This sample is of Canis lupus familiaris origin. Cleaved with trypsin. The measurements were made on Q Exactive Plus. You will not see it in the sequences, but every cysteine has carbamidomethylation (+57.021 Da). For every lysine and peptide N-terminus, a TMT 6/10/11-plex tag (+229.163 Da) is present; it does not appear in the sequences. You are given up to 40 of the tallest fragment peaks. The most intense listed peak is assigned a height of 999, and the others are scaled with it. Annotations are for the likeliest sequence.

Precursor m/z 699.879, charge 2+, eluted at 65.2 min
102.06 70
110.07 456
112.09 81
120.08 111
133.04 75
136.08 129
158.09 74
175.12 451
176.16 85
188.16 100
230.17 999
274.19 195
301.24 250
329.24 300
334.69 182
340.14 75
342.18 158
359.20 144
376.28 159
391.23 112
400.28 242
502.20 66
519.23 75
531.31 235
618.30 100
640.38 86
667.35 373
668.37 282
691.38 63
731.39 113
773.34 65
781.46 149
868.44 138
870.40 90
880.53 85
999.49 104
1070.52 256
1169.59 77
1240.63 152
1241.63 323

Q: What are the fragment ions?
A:
  230.17 cleaved tag
  110.07 H immonium
  175.12 y1
  329.24 b1
  668.37 b4
  1070.52 y9
  301.24 a1
  400.28 b2
  531.31 b3
  342.18 y3-17
  781.46 b5
  359.20 y3
  868.44 y7
  731.39 y6
  391.23 b5(2+)
  999.49 y8
  618.30 y5
  640.38 a4
  880.53 b6
  112.09 R-17 immonium
  340.14 AMH internal
  519.23 y4
  133.04 C(cam) immonium
  158.09 y1-17
  502.20 y4-17

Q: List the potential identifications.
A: VAMHLVCPSR (prob. 99%)